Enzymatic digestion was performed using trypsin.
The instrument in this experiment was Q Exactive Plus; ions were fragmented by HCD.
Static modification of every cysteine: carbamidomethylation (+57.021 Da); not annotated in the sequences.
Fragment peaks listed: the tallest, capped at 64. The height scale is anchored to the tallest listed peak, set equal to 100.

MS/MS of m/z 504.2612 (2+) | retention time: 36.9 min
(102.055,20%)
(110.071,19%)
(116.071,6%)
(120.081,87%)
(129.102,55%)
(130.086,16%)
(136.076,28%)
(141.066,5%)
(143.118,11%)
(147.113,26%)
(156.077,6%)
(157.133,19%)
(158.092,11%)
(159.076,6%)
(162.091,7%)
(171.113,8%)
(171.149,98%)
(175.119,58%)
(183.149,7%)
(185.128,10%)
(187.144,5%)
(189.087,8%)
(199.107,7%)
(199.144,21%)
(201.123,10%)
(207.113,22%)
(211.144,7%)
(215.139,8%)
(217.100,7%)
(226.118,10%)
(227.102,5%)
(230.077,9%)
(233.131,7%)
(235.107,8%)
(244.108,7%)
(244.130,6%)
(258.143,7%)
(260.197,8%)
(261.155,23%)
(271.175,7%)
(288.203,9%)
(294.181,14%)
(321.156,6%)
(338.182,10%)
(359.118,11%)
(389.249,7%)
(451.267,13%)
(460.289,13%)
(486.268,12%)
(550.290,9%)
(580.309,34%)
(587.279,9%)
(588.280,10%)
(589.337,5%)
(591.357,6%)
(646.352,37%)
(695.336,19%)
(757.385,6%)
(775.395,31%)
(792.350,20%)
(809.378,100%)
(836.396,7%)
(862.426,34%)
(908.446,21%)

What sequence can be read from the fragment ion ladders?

The precursor ion at m/z 504.2612 carries charge 2+, so its neutral mass is 1006.508 Da.

Starting from water plus a proton (19.018), the y series reads from the C-terminus:
y1 175.119: +156.101 = R
y2 338.182: +163.063 = Y
y3 451.267: +113.085 = L/I
y4 580.309: +129.042 = E
y5 695.336: +115.027 = D
y6 809.378: +114.042 = N
y7 908.446: +99.068 = V
What is left from the last y ion to MH+: 99.07 = V

We match the spectrum to VVNDELYR, calculated mass 1006.508 Da. The mass differences alone cannot distinguish L from I.

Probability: 0.99
Peak labels: {"102.055": "imm. E", "136.076": "imm. Y", "158.092": "y1-NH3", "171.149": "a2", "175.119": "y1", "199.144": "b2", "321.156": "y2-NH3", "338.182": "y2", "359.118": "int(NDE)", "451.267": "y3", "580.309": "y4", "695.336": "y5", "792.350": "y6-NH3", "809.378": "y6", "908.446": "y7"}